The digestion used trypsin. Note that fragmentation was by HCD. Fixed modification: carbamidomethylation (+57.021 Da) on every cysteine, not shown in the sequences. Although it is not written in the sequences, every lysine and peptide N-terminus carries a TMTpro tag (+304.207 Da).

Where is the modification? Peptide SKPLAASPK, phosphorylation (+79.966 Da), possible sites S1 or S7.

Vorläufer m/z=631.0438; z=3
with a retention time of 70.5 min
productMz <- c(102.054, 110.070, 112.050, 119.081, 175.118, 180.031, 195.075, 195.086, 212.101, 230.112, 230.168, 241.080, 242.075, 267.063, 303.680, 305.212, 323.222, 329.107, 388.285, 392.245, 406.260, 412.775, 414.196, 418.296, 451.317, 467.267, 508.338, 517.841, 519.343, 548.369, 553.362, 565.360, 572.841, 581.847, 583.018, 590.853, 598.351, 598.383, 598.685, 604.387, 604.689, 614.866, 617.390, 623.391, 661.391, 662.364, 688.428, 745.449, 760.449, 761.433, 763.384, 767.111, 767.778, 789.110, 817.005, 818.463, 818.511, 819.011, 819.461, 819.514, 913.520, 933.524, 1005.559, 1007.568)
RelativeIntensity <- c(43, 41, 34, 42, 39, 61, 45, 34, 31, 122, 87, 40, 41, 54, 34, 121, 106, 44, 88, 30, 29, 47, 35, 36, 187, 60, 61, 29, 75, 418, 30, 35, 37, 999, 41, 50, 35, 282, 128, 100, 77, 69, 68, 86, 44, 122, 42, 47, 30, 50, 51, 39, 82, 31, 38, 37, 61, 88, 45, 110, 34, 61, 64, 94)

The modification is placed on S7, which gives SKPLAAS[Phospho]PK. The fragment evidence, b1+ at 392.245, b2++ at 412.775 and b5++ at 553.362, agrees with S7 but not with S1.

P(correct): 99%
Explained peaks:
| m/z | ion |
|---|---|
| 548.369 | y2+ |
| 598.383 | precursor-H3PO4+++ |
| 451.317 | y1+ |
| 305.212 | tag ion |
| 623.391 | b7-H3PO4++ |
| 617.390 | y3-H3PO4+ |
| 412.775 | b2++ |
| 688.428 | y4-H3PO4+ |
| 553.362 | b5++ |
| 392.245 | b1+ |
| 517.841 | b4++ |